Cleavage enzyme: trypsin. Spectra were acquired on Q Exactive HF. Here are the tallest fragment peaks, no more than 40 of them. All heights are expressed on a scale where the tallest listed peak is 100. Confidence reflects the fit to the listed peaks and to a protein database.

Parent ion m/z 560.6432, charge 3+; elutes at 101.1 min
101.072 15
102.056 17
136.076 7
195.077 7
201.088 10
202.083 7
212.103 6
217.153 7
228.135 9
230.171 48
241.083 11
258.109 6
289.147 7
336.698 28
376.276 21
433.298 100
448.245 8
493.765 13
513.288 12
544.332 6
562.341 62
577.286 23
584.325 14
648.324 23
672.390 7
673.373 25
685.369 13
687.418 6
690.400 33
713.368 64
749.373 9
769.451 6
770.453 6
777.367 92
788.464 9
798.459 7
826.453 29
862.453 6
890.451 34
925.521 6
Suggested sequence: [TMT6plex]-M[Oxidation]AEAELVQEGK[TMT6plex] isolated at M+1
Est. probability: 0.99
Mods: a TMT 6/10/11-plex tag on the N-terminus, oxidation on M1 and a TMT 6/10/11-plex tag on K11; Molecular formula: C66[13C]8H125N15[15N]2O24S; Explained intensity: 87%; Backbone bonds with an ion: 9 of 10; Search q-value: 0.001; Neutral mass: 1678.908 Da (M+1 peak); Order not fixed by the main ion series: M1-A2
Ions assigned: 433.30: y2 | 777.37: b5 | 713.37: b5-CH4SO | 562.34: y3 | 230.17: whole tag | 890.45: b6 | 690.40: y4 | 826.45: b6-CH4SO | 336.70: y4-H2O 2+ | 673.37: y4-NH3 | 648.32: b4 | 577.29: b3 | 376.28: y1 | 102.06: E immonium | 101.07: Q immonium | 584.33: b4-CH4SO | 513.29: b3-CH4SO | 201.09: AE internal | 228.14: VQ internal | 749.37: a5 | 448.25: b2 | 672.39: y4-H2O | 217.15: y2 2+ | 258.11: QE internal | 862.45: a6 | 544.33: y3-H2O | 925.52: b7-CH4SO